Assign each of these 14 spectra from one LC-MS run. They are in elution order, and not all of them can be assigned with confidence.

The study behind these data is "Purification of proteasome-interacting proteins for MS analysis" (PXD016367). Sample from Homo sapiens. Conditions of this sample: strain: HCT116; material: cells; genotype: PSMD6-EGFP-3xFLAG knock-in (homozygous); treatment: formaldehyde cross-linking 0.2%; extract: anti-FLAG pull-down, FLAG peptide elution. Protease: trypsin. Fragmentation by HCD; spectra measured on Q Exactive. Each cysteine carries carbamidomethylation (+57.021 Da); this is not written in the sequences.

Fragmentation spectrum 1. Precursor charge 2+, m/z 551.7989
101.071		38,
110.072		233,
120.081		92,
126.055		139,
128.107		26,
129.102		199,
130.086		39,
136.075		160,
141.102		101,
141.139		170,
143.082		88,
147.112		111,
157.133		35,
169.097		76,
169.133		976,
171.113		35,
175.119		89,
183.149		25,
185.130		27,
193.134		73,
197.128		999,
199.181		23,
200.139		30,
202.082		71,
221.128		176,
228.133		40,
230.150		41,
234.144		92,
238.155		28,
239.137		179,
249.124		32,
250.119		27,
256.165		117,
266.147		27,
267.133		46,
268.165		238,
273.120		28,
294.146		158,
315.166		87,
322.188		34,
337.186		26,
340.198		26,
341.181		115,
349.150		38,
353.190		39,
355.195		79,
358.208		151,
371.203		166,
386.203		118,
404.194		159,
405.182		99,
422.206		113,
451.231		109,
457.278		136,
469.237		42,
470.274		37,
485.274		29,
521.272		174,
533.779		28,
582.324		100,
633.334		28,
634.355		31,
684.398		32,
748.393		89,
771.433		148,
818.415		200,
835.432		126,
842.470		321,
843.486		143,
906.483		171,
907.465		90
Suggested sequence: [+26.0157]-VAASNIVQM[+15.9949]K 90%
Annotated peaks: 197.13 b2 | 169.13 a2 | 842.47 y8-CH4SO | 268.17 b3 | 818.42 y7-NH3 | 129.10 y1-H2O | 521.27 y4 | 906.48 y8 | 404.19 y3-H2O | 294.15 y2 | 358.21 y3-CH4SO | 771.43 y7-CH4SO | 457.28 y4-CH4SO | 835.43 y7 | 386.20 int. ASNI | 422.21 y3 | 147.11 y1 | 451.23 b5-H2O | 582.32 b6 | 405.18 y3-NH3 | 748.39 y6 | 143.08 int. AA | 315.17 int. SNI | 355.20 b4 | 202.08 int. SN | 469.24 b5 | 230.15 y2-CH4SO | 228.13 int. NI | 130.09 y1-NH3 | 101.07 Q immonium | 684.40 y6-CH4SO | 634.36 y5 | 200.14 int. NI-CO | 273.12 int. ASN | 337.19 b4-H2O

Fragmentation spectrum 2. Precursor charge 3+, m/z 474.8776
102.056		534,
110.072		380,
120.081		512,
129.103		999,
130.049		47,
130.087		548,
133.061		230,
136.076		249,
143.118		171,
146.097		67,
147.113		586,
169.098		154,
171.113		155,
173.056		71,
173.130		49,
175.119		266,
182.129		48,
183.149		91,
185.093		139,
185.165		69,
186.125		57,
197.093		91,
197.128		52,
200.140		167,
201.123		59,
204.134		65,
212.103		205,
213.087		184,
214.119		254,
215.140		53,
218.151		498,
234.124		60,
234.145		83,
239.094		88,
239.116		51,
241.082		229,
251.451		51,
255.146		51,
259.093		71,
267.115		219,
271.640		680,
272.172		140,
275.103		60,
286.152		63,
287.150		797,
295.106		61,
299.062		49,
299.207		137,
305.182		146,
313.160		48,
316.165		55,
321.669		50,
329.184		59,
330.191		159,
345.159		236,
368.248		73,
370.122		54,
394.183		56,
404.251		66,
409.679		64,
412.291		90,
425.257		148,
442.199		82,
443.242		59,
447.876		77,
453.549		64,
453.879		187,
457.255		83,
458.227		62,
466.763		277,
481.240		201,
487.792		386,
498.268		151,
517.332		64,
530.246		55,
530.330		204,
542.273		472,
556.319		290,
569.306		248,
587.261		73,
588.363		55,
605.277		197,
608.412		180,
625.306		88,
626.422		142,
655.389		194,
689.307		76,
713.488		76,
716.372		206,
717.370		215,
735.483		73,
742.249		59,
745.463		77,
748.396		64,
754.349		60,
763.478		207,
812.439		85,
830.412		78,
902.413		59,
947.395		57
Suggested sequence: [+26.0157]-FRPDM[+15.9949]EEEEAK 85%
Annotated peaks: 129.10 y1-H2O | 271.64 b4++ | 147.11 y1 | 130.09 y1-NH3 | 102.06 E immonium | 120.08 F immonium | 218.15 y2 | 542.27 b4 | 345.16 b5++ | 605.28 y5 | 200.14 y2-H2O | 330.19 b2 | 625.31 b5-CH4SO | 689.31 b5 | 587.26 y5-H2O | 146.10 a1 | 409.68 b6++ | 453.55 precursor-CH4SO+++ | 458.23 y4-H2O | 754.35 b6-CH4SO | 201.12 y2-NH3 | 329.18 y3-H2O | 947.40 b7

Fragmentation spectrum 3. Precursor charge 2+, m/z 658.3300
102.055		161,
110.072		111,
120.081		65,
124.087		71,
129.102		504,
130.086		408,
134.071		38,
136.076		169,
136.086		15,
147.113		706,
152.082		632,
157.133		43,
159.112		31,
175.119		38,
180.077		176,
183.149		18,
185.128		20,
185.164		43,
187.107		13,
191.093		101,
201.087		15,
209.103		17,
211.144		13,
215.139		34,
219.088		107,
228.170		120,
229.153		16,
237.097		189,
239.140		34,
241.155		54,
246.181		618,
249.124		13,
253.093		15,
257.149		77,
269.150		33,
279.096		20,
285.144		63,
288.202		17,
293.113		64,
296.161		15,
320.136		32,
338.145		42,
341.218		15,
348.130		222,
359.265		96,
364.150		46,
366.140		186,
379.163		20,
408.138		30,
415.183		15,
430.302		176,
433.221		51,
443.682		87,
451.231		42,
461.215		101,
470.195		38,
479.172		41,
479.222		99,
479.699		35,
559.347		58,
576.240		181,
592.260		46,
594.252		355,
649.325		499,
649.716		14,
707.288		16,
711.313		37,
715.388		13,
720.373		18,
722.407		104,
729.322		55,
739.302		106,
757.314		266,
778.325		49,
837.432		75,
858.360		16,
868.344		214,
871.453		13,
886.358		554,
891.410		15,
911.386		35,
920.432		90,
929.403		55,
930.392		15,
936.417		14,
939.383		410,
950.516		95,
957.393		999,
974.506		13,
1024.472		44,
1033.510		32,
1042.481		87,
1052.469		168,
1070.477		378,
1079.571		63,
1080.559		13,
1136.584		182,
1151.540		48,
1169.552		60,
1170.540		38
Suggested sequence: [+42.0106]-HGEIDYEAIVK 90%
Annotated peaks: 957.39 b8 | 147.11 y1 | 152.08 a1 | 246.18 y2 | 886.36 b7 | 129.10 y1-H2O | 649.33 precursor-H2O++ | 939.38 b8-H2O | 130.09 y1-NH3 | 1070.48 b9 | 594.25 b5 | 757.31 b6 | 348.13 b3-H2O | 868.34 b7-H2O | 237.10 b2 | 366.14 b3 | 1136.58 y10 | 576.24 b5-H2O | 430.30 y4 | 180.08 b1 | 136.08 Y immonium | 1052.47 b9-H2O | 102.06 E immonium | 228.17 y2-H2O | 110.07 H immonium | 219.09 b2-H2O | 739.30 b6-H2O | 722.41 y6 | 461.22 b4-H2O | 479.22 b4 | 359.27 y3 | 950.52 y8 | 1042.48 a9 | 443.68 b7++ | 837.43 y7 | 293.11 int. YE | 1079.57 y9 | 1169.55 b10 | 559.35 y5 | 729.32 a6 | 929.40 a8 | 1151.54 b10-H2O | 364.15 int. YEA | 157.13 int. AI-CO | 451.23 a4 | 338.15 a3 | 470.20 b8-H2O++ | 408.14 int. DYE | 279.10 int. DY | 185.13 int. AI | 379.16 b6++ | 209.10 a2 | 858.36 a7 | 229.15 y2-NH3 | 201.09 int. EA | 415.18 int. GEID

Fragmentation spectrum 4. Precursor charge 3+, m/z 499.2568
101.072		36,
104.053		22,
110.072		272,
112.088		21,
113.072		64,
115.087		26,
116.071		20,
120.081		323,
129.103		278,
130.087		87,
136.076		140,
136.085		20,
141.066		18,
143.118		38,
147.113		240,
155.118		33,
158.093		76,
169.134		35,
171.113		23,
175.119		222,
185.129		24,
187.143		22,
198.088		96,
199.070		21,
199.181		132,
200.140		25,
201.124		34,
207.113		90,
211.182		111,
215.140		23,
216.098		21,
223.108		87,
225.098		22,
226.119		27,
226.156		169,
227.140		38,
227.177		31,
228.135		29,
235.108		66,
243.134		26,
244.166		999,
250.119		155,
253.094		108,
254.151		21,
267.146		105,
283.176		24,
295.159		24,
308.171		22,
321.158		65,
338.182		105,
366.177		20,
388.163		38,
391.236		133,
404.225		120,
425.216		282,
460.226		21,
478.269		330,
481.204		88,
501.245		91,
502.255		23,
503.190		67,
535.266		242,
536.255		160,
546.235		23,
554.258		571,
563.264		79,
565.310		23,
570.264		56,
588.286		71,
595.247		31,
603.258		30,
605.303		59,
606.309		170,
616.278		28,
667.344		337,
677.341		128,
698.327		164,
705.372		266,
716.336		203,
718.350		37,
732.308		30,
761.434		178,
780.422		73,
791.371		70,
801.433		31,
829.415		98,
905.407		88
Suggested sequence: IH[+15.9949]AYSQLLESYR 75%
Annotated peaks: 554.26 y4 | 667.34 y5 | 425.22 y3 | 110.07 H immonium | 175.12 y1 | 716.34 b6 | 606.31 y10-H2O++ | 698.33 b6-H2O | 536.26 y4-H2O | 136.08 Y immonium | 338.18 b3 | 267.15 b2 | 829.42 b7 | 501.25 b4 | 158.09 y1-NH3 | 780.42 y6 | 588.29 b5 | 321.16 y2-NH3 | 570.26 b5-H2O | 388.16 int. H[+15.9949]AY | 101.07 Q immonium | 801.43 a7 | 112.09 R-NH3 immonium

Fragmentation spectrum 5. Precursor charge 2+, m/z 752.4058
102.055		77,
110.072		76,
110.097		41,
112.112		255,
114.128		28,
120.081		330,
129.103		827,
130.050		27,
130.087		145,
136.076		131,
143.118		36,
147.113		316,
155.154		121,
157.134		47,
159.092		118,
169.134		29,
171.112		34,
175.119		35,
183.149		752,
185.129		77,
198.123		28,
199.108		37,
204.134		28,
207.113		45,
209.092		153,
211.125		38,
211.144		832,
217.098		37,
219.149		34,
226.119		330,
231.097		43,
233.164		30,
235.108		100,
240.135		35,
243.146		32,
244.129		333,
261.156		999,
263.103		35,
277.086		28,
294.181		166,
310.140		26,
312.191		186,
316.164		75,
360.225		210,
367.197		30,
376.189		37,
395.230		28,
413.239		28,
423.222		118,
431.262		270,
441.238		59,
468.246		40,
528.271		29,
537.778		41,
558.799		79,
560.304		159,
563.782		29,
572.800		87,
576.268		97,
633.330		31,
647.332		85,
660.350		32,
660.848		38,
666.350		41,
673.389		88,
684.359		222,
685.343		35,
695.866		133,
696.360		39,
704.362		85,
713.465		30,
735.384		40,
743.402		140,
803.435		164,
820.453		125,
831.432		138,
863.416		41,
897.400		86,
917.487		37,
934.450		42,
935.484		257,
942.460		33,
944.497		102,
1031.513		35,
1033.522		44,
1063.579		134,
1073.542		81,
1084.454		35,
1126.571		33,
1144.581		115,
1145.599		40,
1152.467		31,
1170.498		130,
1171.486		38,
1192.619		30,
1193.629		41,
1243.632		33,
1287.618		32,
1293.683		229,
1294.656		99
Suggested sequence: [+26.0157]-IATEKDFLEAVNK 75%
Annotated peaks: 261.16 y2 | 211.14 b2 | 129.10 y1-H2O | 183.15 a2 | 244.13 y2-NH3 | 120.08 F immonium | 147.11 y1 | 431.26 y4 | 935.48 y8 | 112.11 a1 | 1293.68 y11 | 684.36 b6 | 360.23 y3 | 312.19 b3 | 294.18 b3-H2O | 803.44 y7-NH3 | 560.30 y5 | 130.09 y1-NH3 | 743.40 precursor-H2O++ | 831.43 b7 | 1063.58 y9 | 820.45 y7 | 423.22 b4-H2O | 1144.58 b10 | 944.50 b8 | 235.11 int. DF-CO | 673.39 y6 | 572.80 b10++ | 647.33 y11++ | 1073.54 b9 | 102.06 E immonium | 441.24 b4 | 231.10 int. TE | 666.35 b6-H2O | 1193.63 y10 13C | 468.25 y8++ | 376.19 int. DFL | 917.49 y8-H2O | 143.12 int. AV-CO | 263.10 int. DF | 171.11 int. AV | 1126.57 b10-H2O | 243.15 y2-H2O | 1192.62 y10 | 528.27 b9-H2O++ | 413.24 a4

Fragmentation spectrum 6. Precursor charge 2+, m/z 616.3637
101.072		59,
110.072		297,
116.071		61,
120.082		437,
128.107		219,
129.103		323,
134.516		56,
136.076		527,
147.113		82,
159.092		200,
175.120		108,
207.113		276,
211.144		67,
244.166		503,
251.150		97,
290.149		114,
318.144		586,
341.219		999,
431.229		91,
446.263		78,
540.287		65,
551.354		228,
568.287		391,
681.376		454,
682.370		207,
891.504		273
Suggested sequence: [+26.0157]-YQIHIPLPPK 90%
Annotated peaks: 341.22 y3 | 318.14 b2 | 136.08 Y immonium | 244.17 y2 | 681.38 b5 | 568.29 b4 | 129.10 y1-H2O | 110.07 H immonium | 891.50 b7 | 551.35 y5 | 290.15 a2 | 251.15 int. IH | 431.23 b3 | 147.11 y1 | 446.26 b7++ | 211.14 int. IP | 101.07 Q immonium

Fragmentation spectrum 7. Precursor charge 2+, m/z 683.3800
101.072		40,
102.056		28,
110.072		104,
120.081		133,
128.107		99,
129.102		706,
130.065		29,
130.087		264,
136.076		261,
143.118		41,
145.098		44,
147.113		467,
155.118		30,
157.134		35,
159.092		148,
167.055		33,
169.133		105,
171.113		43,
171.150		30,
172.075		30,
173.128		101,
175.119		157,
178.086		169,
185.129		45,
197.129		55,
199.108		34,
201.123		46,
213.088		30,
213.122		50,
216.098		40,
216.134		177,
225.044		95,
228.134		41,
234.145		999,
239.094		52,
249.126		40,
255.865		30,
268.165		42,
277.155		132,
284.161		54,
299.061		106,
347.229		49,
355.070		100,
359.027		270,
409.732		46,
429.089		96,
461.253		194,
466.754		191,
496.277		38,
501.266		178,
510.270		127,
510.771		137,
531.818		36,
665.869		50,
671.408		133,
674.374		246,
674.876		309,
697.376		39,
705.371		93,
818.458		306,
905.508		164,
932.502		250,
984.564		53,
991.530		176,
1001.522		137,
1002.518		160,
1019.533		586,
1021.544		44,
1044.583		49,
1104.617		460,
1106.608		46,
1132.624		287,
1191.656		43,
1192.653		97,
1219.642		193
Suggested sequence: [+42.0106]-YVRPFLNSISK 85%
Annotated peaks: 234.15 y2 | 129.10 y1-H2O | 1019.53 b8 | 147.11 y1 | 1104.62 a9 | 674.88 precursor-H2O++ 13C | 818.46 b6 | 1132.62 b9 | 130.09 y1-NH3 | 136.08 Y immonium | 932.50 b7 | 674.37 precursor-H2O++ | 461.25 b3 | 1219.64 b10 | 466.75 b7++ | 501.27 b8-H2O++ | 216.13 y2-H2O | 178.09 a1 | 905.51 y8 | 1002.52 b8-H2O 13C | 1001.52 b8-H2O | 510.77 b8++ 13C | 120.08 F immonium | 277.16 a2 | 510.27 b8++ | 173.13 int. SI-CO | 705.37 b5 | 1044.58 y9-NH3 | 347.23 y3 | 409.73 b6++ | 201.12 int. SI | 1191.66 a10 | 228.13 int. LN

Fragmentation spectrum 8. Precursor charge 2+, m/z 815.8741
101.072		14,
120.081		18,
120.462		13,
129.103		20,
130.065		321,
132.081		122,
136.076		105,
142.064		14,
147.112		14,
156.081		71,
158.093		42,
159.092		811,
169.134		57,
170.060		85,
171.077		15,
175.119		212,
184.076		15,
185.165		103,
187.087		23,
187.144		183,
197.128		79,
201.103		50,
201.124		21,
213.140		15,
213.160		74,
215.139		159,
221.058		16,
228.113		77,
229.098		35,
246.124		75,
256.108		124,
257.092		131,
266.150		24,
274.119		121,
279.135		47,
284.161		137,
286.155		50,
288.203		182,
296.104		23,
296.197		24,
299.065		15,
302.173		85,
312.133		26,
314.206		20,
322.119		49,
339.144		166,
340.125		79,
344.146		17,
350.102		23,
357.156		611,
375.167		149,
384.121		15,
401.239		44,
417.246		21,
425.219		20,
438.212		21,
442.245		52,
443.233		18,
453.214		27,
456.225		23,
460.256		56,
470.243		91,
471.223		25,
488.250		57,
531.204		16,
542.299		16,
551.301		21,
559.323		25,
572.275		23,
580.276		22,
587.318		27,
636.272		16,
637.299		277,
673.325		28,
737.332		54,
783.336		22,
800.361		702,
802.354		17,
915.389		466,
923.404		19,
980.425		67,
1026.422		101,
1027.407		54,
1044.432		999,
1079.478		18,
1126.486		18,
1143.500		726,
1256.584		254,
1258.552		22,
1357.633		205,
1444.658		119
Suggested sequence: WSTLVEDYGM[+31.9898]ELR 90%
Annotated peaks: 1044.43 y8 | 159.09 W immonium | 1143.50 y9 | 800.36 y6 | 357.16 b3-H2O | 915.39 y7 | 637.30 y5 | 1256.58 y10 | 175.12 y1 | 1357.63 y11 | 187.14 int. TL-CO | 288.20 y2 | 215.14 int. TL | 375.17 b3 | 284.16 int. STL-H2O | 256.11 b2-H2O | 274.12 b2 | 1444.66 y12 | 136.08 Y immonium | 185.17 int. LV-CO | 1026.42 y8-H2O | 470.24 b4-H2O | 302.17 int. STL | 197.13 int. TL-H2O | 246.12 a2 | 213.16 int. LV | 488.25 b4 | 460.26 a4 | 1027.41 y8-NH3 | 401.24 int. STLV | 158.09 y1-NH3 | 587.32 b5 | 559.32 a5 | 296.20 int. TLV-H2O | 350.10 int. GM[+31.9898]E | 580.28 y4 | 783.34 y6-NH3 | 417.25 y3 | 314.21 int. TLV | 344.15 int. VED | 221.06 int. GM[+31.9898] | 384.12 int. YGM[+31.9898]

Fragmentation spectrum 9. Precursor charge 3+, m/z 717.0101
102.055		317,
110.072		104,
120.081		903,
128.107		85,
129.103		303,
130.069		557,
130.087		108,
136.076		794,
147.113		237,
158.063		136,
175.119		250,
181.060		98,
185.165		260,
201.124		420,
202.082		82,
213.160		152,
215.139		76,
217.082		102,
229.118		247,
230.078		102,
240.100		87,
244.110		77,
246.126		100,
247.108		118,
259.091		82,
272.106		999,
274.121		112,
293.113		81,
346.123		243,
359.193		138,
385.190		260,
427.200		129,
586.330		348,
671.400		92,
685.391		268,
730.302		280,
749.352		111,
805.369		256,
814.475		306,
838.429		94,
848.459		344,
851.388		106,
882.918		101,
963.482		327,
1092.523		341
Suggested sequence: [+26.0157]-MNLSEEVDLEDYVARPDK 90%
Annotated peaks: 272.11 b2 | 136.08 Y immonium | 130.07 a1 | 201.12 int. LS | 586.33 y5 | 848.46 y7 | 1092.52 y9 | 963.48 y8 | 102.06 E immonium | 129.10 y1-H2O | 730.30 b6 | 685.39 y6 | 385.19 b3 | 229.12 int. EV | 346.12 int. SEE | 147.11 y1 | 359.19 y3 | 158.06 b1 | 130.09 y1-NH3 | 217.08 int. SE | 882.92 y15++ | 259.09 int. EE | 244.11 a2

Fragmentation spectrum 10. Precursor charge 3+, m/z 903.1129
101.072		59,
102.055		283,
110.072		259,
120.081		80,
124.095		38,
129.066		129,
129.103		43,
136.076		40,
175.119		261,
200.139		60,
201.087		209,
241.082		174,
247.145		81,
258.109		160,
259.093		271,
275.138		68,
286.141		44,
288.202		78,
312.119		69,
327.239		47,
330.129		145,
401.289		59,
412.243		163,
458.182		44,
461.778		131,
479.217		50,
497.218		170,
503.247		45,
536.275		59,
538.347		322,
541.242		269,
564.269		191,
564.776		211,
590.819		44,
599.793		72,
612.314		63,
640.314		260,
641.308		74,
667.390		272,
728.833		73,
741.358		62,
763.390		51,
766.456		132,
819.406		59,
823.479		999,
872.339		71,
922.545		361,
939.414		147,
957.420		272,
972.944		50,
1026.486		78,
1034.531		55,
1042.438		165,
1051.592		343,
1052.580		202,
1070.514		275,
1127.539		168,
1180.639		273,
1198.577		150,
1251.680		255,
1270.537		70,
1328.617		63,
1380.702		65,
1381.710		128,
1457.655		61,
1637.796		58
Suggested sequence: [+26.0157]-TFEHVTSEIGAEEAEEVGVEHLLR 85%
Annotated peaks: 823.48 y7 | 922.55 y8 | 1051.59 y9 | 538.35 y4 | 102.06 E immonium | 1070.51 b9 | 1180.64 y10 | 667.39 y5 | 957.42 b8 | 259.09 int. EE | 541.24 b4 | 175.12 y1 | 640.31 b5 | 110.07 H immonium | 1251.68 y11 | 564.78 b10++ 13C | 201.09 int. AE | 564.27 b10++ | 241.08 int. EE-H2O | 1127.54 b10 | 412.24 y7++ | 258.11 int. GAE | 1198.58 b11 | 939.41 b8-H2O | 330.13 int. AEE | 766.46 y6 | 461.78 y8++ | 129.07 int. GA | 247.15 a2 | 120.08 F immonium | 288.20 y2 | 728.83 b13++ | 599.79 b11++ | 312.12 int. AEE-H2O | 275.14 b2 | 1380.70 y12 | 612.31 a5 | 741.36 b6 | 101.07 int. GA-CO | 819.41 y15++ | 401.29 y3 | 1637.80 y15 | 1034.53 y19++ | 479.22 b8++ | 286.14 int. EVG | 590.82 y10++

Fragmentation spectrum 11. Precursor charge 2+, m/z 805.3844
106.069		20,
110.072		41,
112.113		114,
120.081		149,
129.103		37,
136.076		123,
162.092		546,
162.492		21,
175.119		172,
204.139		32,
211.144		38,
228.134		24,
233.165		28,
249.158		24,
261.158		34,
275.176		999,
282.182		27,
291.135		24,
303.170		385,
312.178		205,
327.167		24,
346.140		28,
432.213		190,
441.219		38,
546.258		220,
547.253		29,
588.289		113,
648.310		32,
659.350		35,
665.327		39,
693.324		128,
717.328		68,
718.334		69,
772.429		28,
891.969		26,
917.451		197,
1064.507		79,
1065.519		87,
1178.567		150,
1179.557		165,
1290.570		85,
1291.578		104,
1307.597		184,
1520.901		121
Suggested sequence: [+26.0157]-LYENFISEFEHR 85%
Annotated peaks: 275.18 a2 | 303.17 b2 | 546.26 b4 | 312.18 y2 | 917.45 y7 | 432.21 b3 | 1307.60 y10 | 175.12 y1 | 1178.57 y9 | 120.08 F immonium | 693.32 b5 | 136.08 Y immonium | 112.11 a1 | 588.29 y4 | 1291.58 y10-NH3 13C | 1065.52 y8 13C | 1290.57 y10-NH3 | 1064.51 y8 | 718.33 b11++ | 717.33 y5 | 110.07 H immonium | 665.33 a5 | 441.22 y3 | 261.16 int. FI | 233.17 int. FI-CO

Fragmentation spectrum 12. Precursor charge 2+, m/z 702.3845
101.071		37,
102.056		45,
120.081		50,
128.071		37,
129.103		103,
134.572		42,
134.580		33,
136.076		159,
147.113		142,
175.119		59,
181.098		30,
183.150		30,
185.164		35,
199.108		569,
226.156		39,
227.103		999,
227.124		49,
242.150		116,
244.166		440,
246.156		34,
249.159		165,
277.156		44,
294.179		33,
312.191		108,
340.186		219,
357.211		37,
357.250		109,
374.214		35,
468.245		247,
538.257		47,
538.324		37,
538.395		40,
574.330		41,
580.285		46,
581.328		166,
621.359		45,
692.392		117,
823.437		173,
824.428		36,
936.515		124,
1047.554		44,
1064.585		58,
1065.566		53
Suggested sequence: [+26.0157]-EALQLMATYLPK 90%
Annotated peaks: 227.10 b2 | 199.11 a2 | 244.17 y2 | 468.25 b4 | 340.19 b3 | 823.44 y7 | 581.33 b5 | 249.16 int. YL-CO | 136.08 Y immonium | 147.11 y1 | 936.52 y8 | 692.39 y6 | 242.15 int. LQ | 357.25 y3 | 312.19 a3 | 129.10 y1-H2O | 1064.59 y9 | 621.36 y5 | 102.06 E immonium | 277.16 int. YL | 1047.55 y9-NH3 | 226.16 y2-H2O | 101.07 Q immonium | 128.07 a1

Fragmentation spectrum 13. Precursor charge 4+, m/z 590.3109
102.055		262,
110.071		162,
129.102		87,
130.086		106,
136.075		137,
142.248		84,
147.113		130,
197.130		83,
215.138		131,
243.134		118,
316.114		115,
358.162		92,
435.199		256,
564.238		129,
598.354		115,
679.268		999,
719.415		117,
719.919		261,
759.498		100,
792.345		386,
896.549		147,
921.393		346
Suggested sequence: RYN[+0.9840]EDLELEDAIHTAILTLK 90%
Annotated peaks: 679.27 b5 | 792.35 b6 | 921.39 b7 | 102.06 E immonium | 435.20 b3 | 110.07 H immonium | 896.55 y8 | 136.08 Y immonium | 215.14 int. LT | 147.11 y1 | 564.24 b4 | 243.13 int. LE | 719.42 y13++ | 598.35 y11++ | 316.11 int. EDA | 130.09 y1-NH3 | 759.50 y7 | 358.16 int. EDL | 129.10 y1-H2O | 197.13 int. LT-H2O

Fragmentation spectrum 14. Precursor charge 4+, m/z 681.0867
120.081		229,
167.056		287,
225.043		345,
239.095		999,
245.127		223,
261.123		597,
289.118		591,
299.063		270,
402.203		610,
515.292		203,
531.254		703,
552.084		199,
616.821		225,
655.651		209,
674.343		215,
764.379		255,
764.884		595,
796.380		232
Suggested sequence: [+26.0157]-DFLLPFLEEPM[+15.9949]DTEADLQFRPR 35%
Annotated peaks: 531.25 y13+++ | 402.20 b3 | 261.12 a2 | 289.12 b2 | 764.38 y13-CH4SO++ | 796.38 y13++ | 120.08 F immonium | 616.82 y10++ | 245.13 int. PF | 674.34 y11++ | 515.29 b4